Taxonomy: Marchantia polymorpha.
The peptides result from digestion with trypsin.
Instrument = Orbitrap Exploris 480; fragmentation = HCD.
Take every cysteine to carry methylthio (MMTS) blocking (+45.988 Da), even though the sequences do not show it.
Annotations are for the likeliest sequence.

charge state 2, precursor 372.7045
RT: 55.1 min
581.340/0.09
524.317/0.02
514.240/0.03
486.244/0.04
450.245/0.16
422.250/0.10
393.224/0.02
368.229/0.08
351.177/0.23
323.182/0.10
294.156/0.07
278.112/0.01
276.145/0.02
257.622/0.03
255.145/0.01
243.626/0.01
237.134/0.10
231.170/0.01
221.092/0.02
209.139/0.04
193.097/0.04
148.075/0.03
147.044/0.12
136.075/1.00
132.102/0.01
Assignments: y(1) = 132.102, y(2) = 231.170, y(3) = 368.229, y(5) = 524.317, y(6) = 581.340, b(2) = 221.092, b(3) = 278.112, b(5) = 514.240, b(5) 2+ = 257.622, a(2) = 193.097, a(5) = 486.244, internal-VH-CO = 209.139, internal-VH = 237.134, internal-GVH = 294.156, internal-GGVH = 351.177, internal-GVHV = 393.224, imm Y = 136.075
Candidate: YGGVHVL [99%]
PTMs: none | Molecular formula: C35H53N9O9 | Theoretical neutral mass: 743.3966 Da | Precursor error: -2.9 ppm | Bonds covered: 6 of 6 | Source protein: ABC transporter domain-containing protein (AXG93_2376s1090, A0A176VC73) | Residues: 850-856 | Protein's organism: Marchantia polymorpha | Termini: one end was not made by the enzyme | Stretches of unproven order: none